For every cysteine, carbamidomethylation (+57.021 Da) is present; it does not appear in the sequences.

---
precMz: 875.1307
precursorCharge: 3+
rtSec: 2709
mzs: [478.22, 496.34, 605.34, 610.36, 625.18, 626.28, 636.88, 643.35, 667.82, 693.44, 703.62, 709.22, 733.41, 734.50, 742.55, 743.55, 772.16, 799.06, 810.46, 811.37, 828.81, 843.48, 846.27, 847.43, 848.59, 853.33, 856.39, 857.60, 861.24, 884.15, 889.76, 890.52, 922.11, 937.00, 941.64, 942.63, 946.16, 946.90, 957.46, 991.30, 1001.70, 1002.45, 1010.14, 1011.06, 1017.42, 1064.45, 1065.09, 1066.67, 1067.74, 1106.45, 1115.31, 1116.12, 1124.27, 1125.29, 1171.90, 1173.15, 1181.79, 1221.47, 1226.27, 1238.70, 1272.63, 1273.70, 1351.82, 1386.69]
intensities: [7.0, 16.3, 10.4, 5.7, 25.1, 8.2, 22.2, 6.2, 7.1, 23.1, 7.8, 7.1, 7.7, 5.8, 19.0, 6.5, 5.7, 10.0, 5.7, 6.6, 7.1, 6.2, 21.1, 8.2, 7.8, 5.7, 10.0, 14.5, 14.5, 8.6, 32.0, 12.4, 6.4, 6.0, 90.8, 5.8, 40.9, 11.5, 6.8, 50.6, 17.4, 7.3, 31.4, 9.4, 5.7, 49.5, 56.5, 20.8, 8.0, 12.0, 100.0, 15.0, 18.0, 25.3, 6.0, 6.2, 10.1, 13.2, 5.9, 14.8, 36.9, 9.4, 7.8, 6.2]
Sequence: [-17.0265]-QVALTFVDPQGVLPDDVLQETLSR - high
Formula: C117H187N29O39; Precursor mass error: +6.2 ppm; Bonds covered: 13 of 23; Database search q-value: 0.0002; Observed mass: 2622.370 Da; Residues whose order the peaks leave open: Q1-A3, P9-V12, P14-V17, E20-T21, S23-R24
Assigned peaks:
ion	m/z
b5	496.34
y5	605.34
y11²⁺	636.88
b6	643.35
y12²⁺	693.44
y6	733.41
b7	742.55
b7 13C	743.55
y7	846.27
y7 13C	847.43
b8	857.60
y16²⁺	884.15
b17²⁺	889.76
b18-H2O²⁺	937.00
y17²⁺	941.64
b18²⁺	946.16
y18²⁺	991.30
b19²⁺	1010.14
y19²⁺	1064.45
y20²⁺	1115.31
b21²⁺	1125.29
y21²⁺	1171.90
b22²⁺	1181.79
b12	1238.70
y11	1272.63
y11 13C	1273.70
b13	1351.82

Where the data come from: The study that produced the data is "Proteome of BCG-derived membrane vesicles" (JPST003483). Species: Mycobacterium tuberculosis variant bovis BCG. Sample conditions: strain: BCG; material: membrane vesicles; extract: SDS-PAGE in-gel tryptic digest. The digest was prepared with trypsin. Mass spectrometer: LTQ Orbitrap Velos Pro. Fragment masses are of low resolution, good to about 0.5 m/z.